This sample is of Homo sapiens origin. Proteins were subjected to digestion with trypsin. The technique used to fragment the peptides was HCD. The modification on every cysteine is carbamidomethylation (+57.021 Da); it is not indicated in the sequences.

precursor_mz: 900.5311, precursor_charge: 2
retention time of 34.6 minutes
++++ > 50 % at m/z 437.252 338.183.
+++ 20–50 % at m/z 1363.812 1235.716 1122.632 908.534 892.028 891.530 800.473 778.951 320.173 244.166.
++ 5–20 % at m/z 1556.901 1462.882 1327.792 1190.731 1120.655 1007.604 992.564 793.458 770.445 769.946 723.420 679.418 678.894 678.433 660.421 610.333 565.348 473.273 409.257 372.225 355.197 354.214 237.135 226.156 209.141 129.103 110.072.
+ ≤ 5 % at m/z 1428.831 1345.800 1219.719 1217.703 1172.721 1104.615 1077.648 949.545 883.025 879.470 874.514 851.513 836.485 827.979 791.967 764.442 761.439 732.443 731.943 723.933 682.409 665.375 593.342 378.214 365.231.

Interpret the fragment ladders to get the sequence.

Taking the precursor at m/z 900.5311 with its charge of 2+, we get a neutral mass of 1799.048 Da.

The y ladder begins at 19.018 (water plus a proton) and is read from the C-terminus:
y2 244.166: +225.148 = a gap that may be K + P (this step gives no order)
y3 372.225: +128.059 = Q
y4 473.273: +101.048 = T
y5 610.333: +137.060 = H
y6 723.420: +113.087 = L/I
y7 851.513: +128.093 = K
y8 908.534: +57.021 = G
y9 1007.604: +99.070 = V
y10 1122.632: +115.028 = D
y11 1235.716: +113.084 = L/I
y12 1363.812: +128.096 = K
y13 1462.882: +99.070 = V
Delta (MH+ - last y): 337.17 = residues not identified by this step

b series, reading in from the N-terminus, initial value a proton (1.007):
b 338.183: +337.176 = residues not identified by this step
b 437.252: +99.069 = V
b 565.348: +128.096 = K
b 678.433: +113.085 = L/I
b 793.458: +115.025 = D
b 949.545: +156.087 = a gap that may be R, or G + V (this step gives no order)
b 1077.648: +128.103 = K
b 1190.731: +113.083 = L/I
b 1327.792: +137.061 = H
b 1428.831: +101.039 = T
b 1556.901: +128.070 = Q
What is left from the last b ion to MH+ less water: 225.14 = a gap that may be K + P (this step gives no order)

Reading, N- to C-terminus: <gap 337.176>VKLDVGKLHTQ<gap 225.148> (unresolved stretches are given as masses). Any L could be I.

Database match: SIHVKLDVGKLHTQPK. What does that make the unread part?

- SIH: calculated 337.175, observed 337.176
- PK: calculated 225.148, observed 225.148
The whole peptide comes to 1799.042 Da, against 1799.048 measured.

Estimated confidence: confident, 99%
Peak annotations:
mz,ion
110.07,imm H
129.10,y1-H2O
209.14,internal-HV-CO
226.16,y2-H2O
237.14,internal-HV
244.17,y2
320.17,b3-H2O
338.18,b3
354.21,y3-H2O
355.20,y3-NH3
365.23,internal-HVK
372.23,y3
409.26,a4
437.25,b4
473.27,y4
565.35,b5
610.33,y5
660.42,b6-H2O
678.43,b6
682.41,y12^2
723.42,y6
731.94,y13^2
732.44,y13^2 iso1
769.95,b14-H2O^2
770.45,b14-NH3^2
778.95,b14^2
791.97,y14-NH3^2
793.46,b7
800.47,y14^2
851.51,y7
874.51,b8-H2O
891.53,parent-H2O^2
892.03,parent-H2O^2 iso1
908.53,y8
949.55,b9
1007.60,y9
1077.65,b10
1104.62,y10-H2O
1122.63,y10
1172.72,b11-H2O
1190.73,b11
1217.70,y11-H2O
1235.72,y11
1327.79,b12
1345.80,y12-H2O
1363.81,y12
1428.83,b13
1462.88,y13
1556.90,b14